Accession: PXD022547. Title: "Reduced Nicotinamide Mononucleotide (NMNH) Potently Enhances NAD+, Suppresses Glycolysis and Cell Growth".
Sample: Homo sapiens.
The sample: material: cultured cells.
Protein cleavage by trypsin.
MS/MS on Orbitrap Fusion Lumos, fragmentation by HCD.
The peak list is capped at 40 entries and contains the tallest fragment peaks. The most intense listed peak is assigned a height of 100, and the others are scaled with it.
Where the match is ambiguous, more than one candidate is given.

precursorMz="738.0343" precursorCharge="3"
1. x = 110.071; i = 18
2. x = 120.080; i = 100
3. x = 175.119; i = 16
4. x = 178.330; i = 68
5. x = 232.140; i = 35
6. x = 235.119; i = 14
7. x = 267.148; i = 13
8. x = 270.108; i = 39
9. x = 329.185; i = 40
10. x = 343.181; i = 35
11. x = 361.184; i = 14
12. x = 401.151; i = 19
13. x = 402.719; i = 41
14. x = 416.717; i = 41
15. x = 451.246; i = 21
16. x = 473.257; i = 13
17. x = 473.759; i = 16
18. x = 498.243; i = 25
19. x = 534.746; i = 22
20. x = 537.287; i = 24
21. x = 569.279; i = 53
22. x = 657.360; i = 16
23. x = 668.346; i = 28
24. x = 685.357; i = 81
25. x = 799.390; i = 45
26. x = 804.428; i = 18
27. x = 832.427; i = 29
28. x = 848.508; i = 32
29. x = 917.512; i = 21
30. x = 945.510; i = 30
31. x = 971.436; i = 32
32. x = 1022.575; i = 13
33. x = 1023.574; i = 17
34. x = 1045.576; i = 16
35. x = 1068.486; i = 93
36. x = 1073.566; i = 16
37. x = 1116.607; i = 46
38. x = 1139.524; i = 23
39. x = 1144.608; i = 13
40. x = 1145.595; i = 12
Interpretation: FFRPHFLQAPGDMVAHEGR, 99%
Chemical formula: C101H146N30O25S | Theoretical neutral mass: 2211.0796 Da | Mass error: +0.7 ppm | Bonds covered: 14 of 18 | Protein match: Myopalladin (MYPN, Q86TC9) | Taxon: Homo sapiens | Residues whose order the peaks leave open: F1-R3, P4-H5, G11-D12
Interpreted peaks: 120.080 = imm F, 1068.486 = y10+, 685.357 = b5+, 569.279 = y5+, 1116.607 = a9+, 799.390 = y7+, 416.717 = b6++, 270.108 = PGD internal, 343.181 = b5++, 232.140 = y2+, 971.436 = y9+, 945.510 = b7+, 832.427 = b6+, 668.346 = y6+, 498.243 = y4+, 537.287 = b8++, 1139.524 = y11+, 534.746 = y10++, 451.246 = b3+, 917.512 = a7+, 401.151 = PGDM internal, 110.071 = imm H, 804.428 = a6+, 175.119 = y1+, 657.360 = a5+, 1073.566 = b8+, 1045.576 = a8+, 235.119 = PH internal, 361.184 = y3+, 267.148 = a2+, 473.257 = b7++, 1144.608 = b9+